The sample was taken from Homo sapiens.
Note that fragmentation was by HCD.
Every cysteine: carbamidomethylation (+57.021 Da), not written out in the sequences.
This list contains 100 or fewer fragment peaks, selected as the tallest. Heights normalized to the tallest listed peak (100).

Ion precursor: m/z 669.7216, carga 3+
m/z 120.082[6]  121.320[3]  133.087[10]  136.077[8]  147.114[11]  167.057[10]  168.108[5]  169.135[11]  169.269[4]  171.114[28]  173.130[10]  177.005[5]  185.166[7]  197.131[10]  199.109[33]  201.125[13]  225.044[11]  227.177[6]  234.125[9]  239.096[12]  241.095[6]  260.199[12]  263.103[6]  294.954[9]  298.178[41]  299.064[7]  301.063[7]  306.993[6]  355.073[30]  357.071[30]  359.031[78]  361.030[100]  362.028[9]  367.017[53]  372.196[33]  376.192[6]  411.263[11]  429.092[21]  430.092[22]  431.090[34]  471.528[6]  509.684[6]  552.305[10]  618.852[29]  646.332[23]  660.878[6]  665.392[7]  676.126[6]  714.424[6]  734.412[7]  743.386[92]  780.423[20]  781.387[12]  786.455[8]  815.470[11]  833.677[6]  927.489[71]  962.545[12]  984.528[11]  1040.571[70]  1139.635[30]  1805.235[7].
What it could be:
* ILALMKTPVLFDIYEIK, fairly high, 90%
Modifications: none
Monoisotopic mass: 2006.1526 Da
Bond coverage: 10 of 16
From protein: Annexin A11 (ANXA11, P50995)
Residues: 266-282
Organism: Homo sapiens
Measured neutral mass: 2006.143 Da
Order taken from the database: A3-T7, Y14-E15
Matched peaks: {"immonium F": 120.082, "immonium Y": 136.077, "y1": 147.114, "b2": 227.177, "y2": 260.199, "int TPV": 298.178, "int LFD": 376.192, "int TPVL": 411.263, "y4": 552.305, "y10^2+": 618.852, "y5": 665.392, "y6": 780.423, "y7": 927.489, "y8": 1040.571, "y9": 1139.635}